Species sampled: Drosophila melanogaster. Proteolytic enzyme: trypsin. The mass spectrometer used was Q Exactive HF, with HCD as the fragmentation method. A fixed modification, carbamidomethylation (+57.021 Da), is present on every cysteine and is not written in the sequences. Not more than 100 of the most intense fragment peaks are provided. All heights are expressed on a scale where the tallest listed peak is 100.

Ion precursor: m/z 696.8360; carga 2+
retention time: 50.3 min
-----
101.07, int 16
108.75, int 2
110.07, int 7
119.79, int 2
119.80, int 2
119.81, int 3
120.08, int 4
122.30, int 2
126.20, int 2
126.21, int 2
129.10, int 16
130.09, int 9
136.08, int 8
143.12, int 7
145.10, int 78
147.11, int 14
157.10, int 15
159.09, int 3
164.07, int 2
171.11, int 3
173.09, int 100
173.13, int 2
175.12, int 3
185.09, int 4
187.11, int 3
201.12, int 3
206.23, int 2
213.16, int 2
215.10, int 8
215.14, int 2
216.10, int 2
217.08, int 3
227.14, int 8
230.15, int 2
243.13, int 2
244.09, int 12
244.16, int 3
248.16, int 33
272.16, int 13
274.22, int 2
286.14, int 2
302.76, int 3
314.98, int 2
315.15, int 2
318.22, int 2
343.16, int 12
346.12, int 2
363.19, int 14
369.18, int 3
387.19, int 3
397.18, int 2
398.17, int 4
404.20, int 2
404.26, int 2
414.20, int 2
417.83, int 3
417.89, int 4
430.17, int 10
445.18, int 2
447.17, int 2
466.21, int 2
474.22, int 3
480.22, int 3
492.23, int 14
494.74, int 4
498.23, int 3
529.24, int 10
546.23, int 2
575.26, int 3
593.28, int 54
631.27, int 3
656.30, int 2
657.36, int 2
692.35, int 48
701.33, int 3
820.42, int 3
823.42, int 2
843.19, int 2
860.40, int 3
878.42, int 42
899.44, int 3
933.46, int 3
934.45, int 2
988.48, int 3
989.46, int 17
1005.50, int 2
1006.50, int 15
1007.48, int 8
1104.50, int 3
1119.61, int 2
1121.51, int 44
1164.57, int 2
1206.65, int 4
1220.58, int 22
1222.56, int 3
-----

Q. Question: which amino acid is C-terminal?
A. The residue is lysine (K).

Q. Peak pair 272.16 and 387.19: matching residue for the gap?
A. That is a gap of 115.03, so it matches aspartate (D) (residue mass 115.03).

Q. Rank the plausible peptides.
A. TAVDQWVTEDTK
Match confidence: 99%

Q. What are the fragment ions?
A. 147.11 [y1]; 248.16 [y2]; 363.19 [y3]; 492.23 [y4]; 593.28 [y5]; 692.35 [y6]; 878.42 [y7]; 1121.51 [y9]; 1220.58 [y10]; 173.09 [b2]; 272.16 [b3]; 387.19 [b4]; 129.10 [y1-H2O]; 130.09 [y1-NH3]; 230.15 [y2-H2O]; 474.22 [y4-H2O]; 575.26 [y5-H2O]; 988.48 [y8-H2O]; 989.46 [y8-NH3]; 494.74 [y8-H2O^2+]; 369.18 [b4-H2O]; 145.10 [a2]; 244.16 [a3]; 143.12 [AV-CO internal]; 171.11 [AV internal]; 173.13 [VT-CO internal]; 187.11 [VD-CO internal]; 201.12 [VT internal]; 215.10 [VD internal]; 216.10 [DQ-CO internal]; 217.08 [DT internal]; 244.09 [DQ internal]; 286.14 [AVD internal]; 315.15 [QW internal]; 343.16 [VDQ internal]; 346.12 [TED internal]; 430.17 [DQW internal]; 447.17 [TEDT internal]; 529.24 [VDQW internal]; 101.07 [immonium Q]; 159.09 [immonium W]

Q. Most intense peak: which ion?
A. m/z 173.09 is due to b2, that is, the first 2 residues (TA), charge 1+.

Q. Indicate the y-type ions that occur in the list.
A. y1, y2, y3, y4, y5, y6, y7, y9 and y10.

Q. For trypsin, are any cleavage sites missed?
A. No.

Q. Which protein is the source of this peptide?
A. ribose-5-phosphate isomerase (CG30410, A9UNB7), residues 55 to 66; number of other genes with the same peptide: 1.